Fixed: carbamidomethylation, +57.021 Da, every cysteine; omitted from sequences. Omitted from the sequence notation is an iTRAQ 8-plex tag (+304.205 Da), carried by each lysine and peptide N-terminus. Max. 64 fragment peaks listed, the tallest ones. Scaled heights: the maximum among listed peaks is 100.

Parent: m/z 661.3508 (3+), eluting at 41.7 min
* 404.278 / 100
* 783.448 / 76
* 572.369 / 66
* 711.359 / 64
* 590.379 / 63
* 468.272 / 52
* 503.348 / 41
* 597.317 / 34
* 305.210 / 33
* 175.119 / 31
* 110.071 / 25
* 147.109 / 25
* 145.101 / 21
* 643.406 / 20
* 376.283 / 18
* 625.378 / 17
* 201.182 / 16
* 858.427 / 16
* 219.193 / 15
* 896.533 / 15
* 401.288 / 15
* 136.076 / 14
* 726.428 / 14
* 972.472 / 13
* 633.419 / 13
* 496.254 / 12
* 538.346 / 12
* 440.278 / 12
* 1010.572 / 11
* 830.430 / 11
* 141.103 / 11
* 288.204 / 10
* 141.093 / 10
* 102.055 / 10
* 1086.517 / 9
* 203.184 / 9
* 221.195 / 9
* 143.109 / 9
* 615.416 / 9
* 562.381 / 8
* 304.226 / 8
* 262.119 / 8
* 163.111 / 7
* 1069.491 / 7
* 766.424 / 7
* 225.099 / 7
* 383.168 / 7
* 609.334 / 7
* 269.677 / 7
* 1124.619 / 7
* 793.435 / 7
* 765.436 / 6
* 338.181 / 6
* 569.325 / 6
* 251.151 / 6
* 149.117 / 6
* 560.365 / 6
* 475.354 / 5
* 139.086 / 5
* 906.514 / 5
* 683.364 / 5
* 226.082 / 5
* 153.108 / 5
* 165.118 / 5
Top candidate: YENFNNLGTSHLLR
Assignment confidence: very high, 99%
Alternatives: none
Modifications: only the fixed ones
Chemical formula: C81[13C]7H136N25[15N]O26
Error: -0.9 ppm
Precursor neutral mass: 1981.031 Da
Residues the ladder does not order: none
Explained peaks:
175.12	y1
288.20	y2
401.29	y3
538.35	y4
269.68	y4++
625.38	y5
726.43	y6
783.45	y7
896.53	y8
1010.57	y9
1124.62	y10
468.27	b1
597.32	b2
711.36	b3
858.43	b4
972.47	b5
1086.52	b6
765.44	y7-H2O
766.42	y7-NH3
1069.49	b6-NH3
440.28	a1
569.33	a2
683.36	a3
830.43	a4
225.10	int SH
251.15	int HL
262.12	int NF
338.18	int SHL
383.17	int GTSH
102.06	immonium E
110.07	immonium H
136.08	immonium Y

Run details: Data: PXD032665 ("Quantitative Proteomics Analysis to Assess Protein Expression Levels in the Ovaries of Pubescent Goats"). This sample is of Capra hircus origin. Experimental condition: strain: Anhui white goat; material: ovary; itraq mix: prepubertal and pubertal ovaries. Digested with trypsin. Analysis was carried out on Q Exactive HF.